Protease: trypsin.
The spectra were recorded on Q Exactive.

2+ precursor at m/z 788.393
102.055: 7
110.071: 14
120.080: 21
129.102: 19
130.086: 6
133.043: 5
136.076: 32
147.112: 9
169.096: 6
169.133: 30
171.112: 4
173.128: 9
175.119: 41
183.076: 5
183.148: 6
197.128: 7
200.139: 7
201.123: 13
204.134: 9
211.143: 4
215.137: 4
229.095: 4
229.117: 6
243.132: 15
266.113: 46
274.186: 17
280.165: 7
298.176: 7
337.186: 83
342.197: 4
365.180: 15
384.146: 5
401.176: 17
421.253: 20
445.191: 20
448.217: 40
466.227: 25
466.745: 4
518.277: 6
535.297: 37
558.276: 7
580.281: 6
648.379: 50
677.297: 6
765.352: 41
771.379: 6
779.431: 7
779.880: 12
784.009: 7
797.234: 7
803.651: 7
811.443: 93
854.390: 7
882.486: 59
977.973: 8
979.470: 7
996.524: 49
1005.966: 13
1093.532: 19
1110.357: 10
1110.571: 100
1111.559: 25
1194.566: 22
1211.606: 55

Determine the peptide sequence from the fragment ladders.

The precursor appears at m/z 788.393 with charge 2+; its neutral mass is 1574.771 Da.

With water plus a proton (19.018) as the starting point, the y ladder from the C-terminus reads:
y1 175.119: +156.101 = R
y2 274.186: +99.067 = V
y3 421.253: +147.067 = F
y4 535.297: +114.044 = N
y5 648.379: +113.082 = L/I
y6 811.443: +163.064 = Y
y7 882.486: +71.043 = A
y8 996.524: +114.038 = N
y9 1110.571: +114.047 = N
y10 1211.606: +101.035 = T
From the final y ion to the full peptide (MH+): 364.17 = a stretch of undetermined residues

b series, read from the N-terminus, beginning at a proton (1.007):
b(n) 266.113: +265.106 = a gap (could be H + Q, in either order)
b(n) 365.180: +99.067 = V
b(n) 466.227: +101.047 = T
b(n) 765.352: +299.125 = a stretch of undetermined residues

From these steps alone: [265.106]VTNNAYLNFVR. Leu and Ile weigh the same, so both are written L.

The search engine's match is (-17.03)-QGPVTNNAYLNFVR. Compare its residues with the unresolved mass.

The gap of 265.106 is (-17.03)-QGP, calculated 265.106.
Its calculated mass is 1574.784 Da, and the precursor gives 1574.771.

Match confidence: good, 90%
Annotated peaks: 1110.571 = y9, 811.443 = y6, 337.186 = a4, 882.486 = y7, 1211.606 = y10, 648.379 = y5, 996.524 = y8, 266.113 = b3, 175.119 = y1, 765.352 = b8, 448.217 = b5-18, 535.297 = y4, 136.076 = Imm-Y, 169.133 = int. PV-28, 466.227 = b5, 120.080 = Imm-F, 421.253 = y3, 1093.532 = y9-17, 401.176 = int. TNNA, 274.186 = y2, 365.180 = b4, 201.123 = int. VT, 779.880 = parent-17^2+, 173.128 = int. VT-28, 298.176 = int. PVT, 280.165 = int. PVT-18, 197.128 = int. PV